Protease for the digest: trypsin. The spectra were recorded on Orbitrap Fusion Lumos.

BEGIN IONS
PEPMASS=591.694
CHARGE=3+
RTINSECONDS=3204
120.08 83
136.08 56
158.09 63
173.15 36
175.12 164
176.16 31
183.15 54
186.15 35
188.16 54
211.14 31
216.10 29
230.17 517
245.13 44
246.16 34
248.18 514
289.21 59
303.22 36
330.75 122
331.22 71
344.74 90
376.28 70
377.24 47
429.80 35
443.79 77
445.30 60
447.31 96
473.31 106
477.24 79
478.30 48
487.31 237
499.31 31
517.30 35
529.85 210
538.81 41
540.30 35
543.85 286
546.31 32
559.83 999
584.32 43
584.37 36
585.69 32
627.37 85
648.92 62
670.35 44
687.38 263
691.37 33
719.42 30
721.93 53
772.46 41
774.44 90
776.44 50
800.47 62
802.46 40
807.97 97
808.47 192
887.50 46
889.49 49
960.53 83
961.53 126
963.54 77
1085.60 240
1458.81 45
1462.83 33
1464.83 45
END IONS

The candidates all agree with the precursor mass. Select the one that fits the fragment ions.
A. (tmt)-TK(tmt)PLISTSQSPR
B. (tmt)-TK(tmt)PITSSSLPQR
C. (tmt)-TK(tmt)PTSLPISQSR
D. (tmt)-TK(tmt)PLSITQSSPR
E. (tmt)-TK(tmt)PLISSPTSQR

Option C, (tmt)-TK(tmt)PTSLPISQSR.

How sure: 0.99
Peak labels:
175.12,y1 +R
477.24,y4 +SQS
687.38,y6 +PI
800.47,y7 +L
887.50,y8 +S
1085.60,y10 +PT
721.93,y11^2 +K(tmt)
331.22,b1 +(tmt)-T
344.74,b2^2 +K(tmt)
443.79,b4^2 +PT
487.31,b5^2 +S
543.85,b6^2 +L
648.92,b8^2 +PI
158.09,y1-NH3
245.13,y2-NH3
670.35,y6-NH3
478.30,b5-H2O^2
303.22,a1
585.69,p-H2O^3
230.17,whole tag